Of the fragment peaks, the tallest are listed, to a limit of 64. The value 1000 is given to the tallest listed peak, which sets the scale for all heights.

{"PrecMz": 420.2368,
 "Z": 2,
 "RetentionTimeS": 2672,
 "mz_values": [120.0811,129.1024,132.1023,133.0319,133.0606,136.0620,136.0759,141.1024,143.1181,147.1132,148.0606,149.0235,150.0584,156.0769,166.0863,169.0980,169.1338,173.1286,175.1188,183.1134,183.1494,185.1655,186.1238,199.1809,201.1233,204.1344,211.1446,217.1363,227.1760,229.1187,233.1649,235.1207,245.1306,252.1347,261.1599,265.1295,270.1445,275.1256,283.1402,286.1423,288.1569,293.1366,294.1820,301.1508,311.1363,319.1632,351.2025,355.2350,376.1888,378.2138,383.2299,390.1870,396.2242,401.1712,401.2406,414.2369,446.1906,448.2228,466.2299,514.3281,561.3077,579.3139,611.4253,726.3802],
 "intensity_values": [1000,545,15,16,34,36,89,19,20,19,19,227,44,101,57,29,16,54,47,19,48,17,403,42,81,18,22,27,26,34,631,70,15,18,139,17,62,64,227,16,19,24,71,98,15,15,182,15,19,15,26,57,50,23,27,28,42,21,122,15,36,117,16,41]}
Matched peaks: {"166.0863": "y1 +F", "294.1820": "y2 +K", "351.2025": "y3 +G", "466.2299": "y4 +D", "579.3139": "y5 +I", "726.3802": "y6 +F", "261.1599": "b2 +LF", "448.2228": "y4-H2O", "561.3077": "y5-H2O", "233.1649": "a2", "186.1238": "int. GK", "201.1233": "int. ID-CO", "229.1187": "int. ID", "286.1423": "int. IDG", "301.1508": "int. DGK", "376.1888": "int. FID", "414.2369": "int. IDGK", "120.0811": "imm(F)"}
Putative IDs:
* LFIDGKF (confident)
Modified residues: none | Molecular formula: C42H62N8O10 | Calculated monoisotopic mass: 838.4589 Da | Precursor error: +0.2 ppm | Matched intensity: 57% | Bond coverage: 6 of 6 | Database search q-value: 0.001 | Source protein: Methylmalonate-semialdehyde/malonate-semialdehyde dehydrogenase [acylating], mitochondrial (Aldh6a1, Q9EQ20) | Residues: 42-48 | Taxon: Mus musculus | Observed mass: 838.459 Da | Cleavage: one end was not made by the enzyme

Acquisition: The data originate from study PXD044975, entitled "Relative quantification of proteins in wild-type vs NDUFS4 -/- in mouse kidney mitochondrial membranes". The sample analysed here came from Mus musculus. Conditions of this sample: material: kidney mitochondrial membranes; genotype: Ndufs4 knockout (-/-); health: Leigh syndrome model; time: age 4-5 weeks. The proteins had been digested by trypsin. Setup: Q Exactive HF, HCD.